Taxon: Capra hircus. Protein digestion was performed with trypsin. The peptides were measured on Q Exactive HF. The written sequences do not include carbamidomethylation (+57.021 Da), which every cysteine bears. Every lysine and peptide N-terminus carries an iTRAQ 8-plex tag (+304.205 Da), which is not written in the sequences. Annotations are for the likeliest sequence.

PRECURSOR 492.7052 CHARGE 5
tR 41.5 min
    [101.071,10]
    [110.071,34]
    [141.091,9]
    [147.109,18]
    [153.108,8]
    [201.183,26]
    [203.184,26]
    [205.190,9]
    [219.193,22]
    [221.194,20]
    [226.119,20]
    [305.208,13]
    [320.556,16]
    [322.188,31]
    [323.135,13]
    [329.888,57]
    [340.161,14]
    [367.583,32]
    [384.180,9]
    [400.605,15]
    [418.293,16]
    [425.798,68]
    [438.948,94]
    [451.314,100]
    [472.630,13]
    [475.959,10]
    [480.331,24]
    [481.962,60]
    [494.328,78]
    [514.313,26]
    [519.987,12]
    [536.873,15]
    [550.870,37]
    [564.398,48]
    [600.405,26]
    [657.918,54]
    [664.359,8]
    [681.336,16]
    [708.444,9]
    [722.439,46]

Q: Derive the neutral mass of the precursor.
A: Multiplying (m/z − 1.00728) by 5 gives a neutral mass of 2458.490 Da.

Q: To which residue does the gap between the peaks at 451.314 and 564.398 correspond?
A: For a gap of 113.084, the match is leucine or isoleucine (L/I), with residue mass 113.084.

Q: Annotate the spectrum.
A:
101.071	imm(Q)
110.071	imm(H)
226.119	internal-PQ
305.208	tag ion
329.888	b3+++
340.161	internal-PQN
367.583	b4+++
400.605	b5+++
418.293	b1+
425.798	b2++
438.948	b6+++
451.314	y1+
481.962	b7+++
494.328	b3++
514.313	b8+++
550.870	b4++
564.398	y2+
600.405	b5++
657.918	b6++
722.439	b7++

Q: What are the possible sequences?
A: LKHLVDEPQNLIK - almost certain, 99%

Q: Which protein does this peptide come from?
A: Albumin (ALB, P02769, Bos taurus), residues 400 to 412 (not unique: other genes encoding it, 2).